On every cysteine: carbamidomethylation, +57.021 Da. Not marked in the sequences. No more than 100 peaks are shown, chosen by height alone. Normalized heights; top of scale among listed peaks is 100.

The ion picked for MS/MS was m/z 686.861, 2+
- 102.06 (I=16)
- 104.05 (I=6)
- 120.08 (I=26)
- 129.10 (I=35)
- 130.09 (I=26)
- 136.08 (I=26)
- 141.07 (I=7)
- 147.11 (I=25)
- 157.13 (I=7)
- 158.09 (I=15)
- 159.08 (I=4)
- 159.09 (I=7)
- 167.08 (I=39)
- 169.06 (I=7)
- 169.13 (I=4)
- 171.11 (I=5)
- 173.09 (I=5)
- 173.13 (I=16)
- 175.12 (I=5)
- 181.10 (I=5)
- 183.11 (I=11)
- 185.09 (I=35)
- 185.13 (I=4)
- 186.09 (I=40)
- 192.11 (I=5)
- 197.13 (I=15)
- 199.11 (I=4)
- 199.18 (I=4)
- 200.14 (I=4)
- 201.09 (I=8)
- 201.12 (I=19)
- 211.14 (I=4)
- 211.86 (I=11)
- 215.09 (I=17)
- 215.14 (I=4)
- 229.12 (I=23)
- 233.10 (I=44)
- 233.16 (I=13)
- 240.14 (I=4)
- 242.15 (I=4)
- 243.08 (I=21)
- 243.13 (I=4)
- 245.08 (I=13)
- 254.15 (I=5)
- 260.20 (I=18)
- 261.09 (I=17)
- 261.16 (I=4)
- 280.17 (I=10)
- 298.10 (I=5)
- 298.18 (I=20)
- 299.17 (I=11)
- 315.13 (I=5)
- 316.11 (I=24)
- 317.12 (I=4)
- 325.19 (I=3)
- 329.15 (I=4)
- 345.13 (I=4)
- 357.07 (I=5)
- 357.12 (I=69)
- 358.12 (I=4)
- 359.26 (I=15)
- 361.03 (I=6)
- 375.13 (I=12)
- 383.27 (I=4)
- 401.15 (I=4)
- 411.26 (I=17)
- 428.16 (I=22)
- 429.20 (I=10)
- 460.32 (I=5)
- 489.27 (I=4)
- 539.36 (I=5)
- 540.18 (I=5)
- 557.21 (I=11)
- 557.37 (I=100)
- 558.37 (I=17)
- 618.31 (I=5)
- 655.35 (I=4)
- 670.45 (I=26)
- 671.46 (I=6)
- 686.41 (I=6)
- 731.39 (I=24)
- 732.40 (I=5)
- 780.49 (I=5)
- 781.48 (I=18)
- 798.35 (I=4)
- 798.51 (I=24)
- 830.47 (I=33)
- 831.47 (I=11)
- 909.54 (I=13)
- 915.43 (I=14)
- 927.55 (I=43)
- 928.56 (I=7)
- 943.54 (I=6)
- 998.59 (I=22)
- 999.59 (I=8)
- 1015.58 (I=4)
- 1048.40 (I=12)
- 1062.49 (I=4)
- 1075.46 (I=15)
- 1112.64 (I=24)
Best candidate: EMNAEQLPTVLK [99%]
Mods: none
Chemical formula: C59H101N15O20S
Theoretical neutral mass: 1371.7068 Da
Intensity explained: 58%
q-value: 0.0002
Protein's organism: Clostridioides difficile
Neutral mass: 1371.707 Da
Fragment assignments: y5 (557.37) | b3-H2O (357.12) | a2 (233.10) | y8 (927.55) | y1-H2O (129.10) | y6 (670.45) | y1-NH3 (130.09) | y1 (147.11) | y10 (1112.64) | y7 (798.51) | b4-H2O (428.16) | y9 (998.59) | b2-H2O (243.08) | PTV internal (298.18) | TV internal (201.12) | y2 (260.20) | y7-NH3 (781.48) | b2 (261.09) | LPTV internal (411.26) | y5 13C (558.37) | a1 (102.06) | TV-CO internal (173.13) | y3 (359.26) | y8-H2O (909.54) | b3 (375.13) | TV-H2O internal (183.11) | b5-H2O (557.21) | PTV-H2O internal (280.17) | AE internal (201.09) | y9 13C (999.59) | y8 13C (928.56) | imm(M) (104.05) | y6 13C (671.46) | y5-H2O (539.36) | NAE internal (315.13) | y4 (460.32) | PT-CO internal (171.11) | AE-CO internal (173.09) | PT-H2O internal (181.10) | y7-H2O (780.49) | AEQ internal (329.15) | LP internal (211.14) | b7-H2O (798.35) | PT internal (199.11) | QL internal (242.15)
Further peaks fit a co-eluting peptide: ANICMETYIMK (2+, m/z 687.32): b2 (186.09) | b3 (299.17) | y5 (655.35) | y7 (915.43) | y8 (1075.46)

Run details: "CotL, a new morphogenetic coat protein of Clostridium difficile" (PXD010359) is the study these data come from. Source organism: Clostridioides difficile 630. Experimental condition: strain: 630; material: spores; extract: total spore proteins, urea 8 M. Proteolysis: trypsin. Fragmentation was carried out by HCD, with Q Exactive HF as the instrument.